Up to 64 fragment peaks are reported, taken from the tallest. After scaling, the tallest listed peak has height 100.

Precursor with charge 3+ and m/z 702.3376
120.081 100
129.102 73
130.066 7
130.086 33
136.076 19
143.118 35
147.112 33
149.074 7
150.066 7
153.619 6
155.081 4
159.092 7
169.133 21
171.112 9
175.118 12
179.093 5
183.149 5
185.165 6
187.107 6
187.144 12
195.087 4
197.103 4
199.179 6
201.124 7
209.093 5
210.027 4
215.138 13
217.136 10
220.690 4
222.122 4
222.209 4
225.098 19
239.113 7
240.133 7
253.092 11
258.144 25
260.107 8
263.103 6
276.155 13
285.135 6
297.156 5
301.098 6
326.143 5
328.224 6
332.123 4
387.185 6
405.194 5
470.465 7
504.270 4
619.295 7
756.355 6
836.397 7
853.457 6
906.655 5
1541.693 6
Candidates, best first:
#1 GLSHTLLMFDSFHDVEEK (prob. 0.99)
Mods: none | Formula: C94H141N23O30S | Monoisotopic mass: 2103.9935 Da | Precursor mass error: -1.2 ppm | Intensity explained: 70% | Bond coverage: 9 of 17 | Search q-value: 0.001 | Measured neutral mass: 2103.991 Da | Stretches of unproven order: G1-L2, H4-M8, F9-F12
Peak assignments: 120.081 (immonium F), 129.102 (y1-H2O), 130.066 (y2-NH3++), 130.086 (y1-NH3), 143.118 (a2), 147.112 (y1), 171.112 (b2), 187.144 (TL-CO internal), 197.103 (SH-CO internal), 201.124 (LS internal), 215.138 (TL internal), 225.098 (SH internal), 239.113 (HT internal), 240.133 (b3-H2O), 253.092 (HD internal), 258.144 (b3), 263.103 (FD internal), 276.155 (y2), 285.135 (FH internal), 326.143 (SHT internal), 328.224 (TLL internal), 387.185 (y3-H2O), 405.194 (y3), 504.270 (y4), 619.295 (y5), 756.355 (y6), 853.457 (b8)

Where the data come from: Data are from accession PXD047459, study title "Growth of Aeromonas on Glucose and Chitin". Species listed for the study: Aeromonas bestiarum and Aeromonas rivuli. The sample: strain: DSM 13956; material: culture supernatant (secretome); medium: M9 minimal medium with amorphous chitin 0.5 g/L. The peptides result from digestion with trypsin. Precursors were fragmented using HCD; instrument: Q Exactive HF.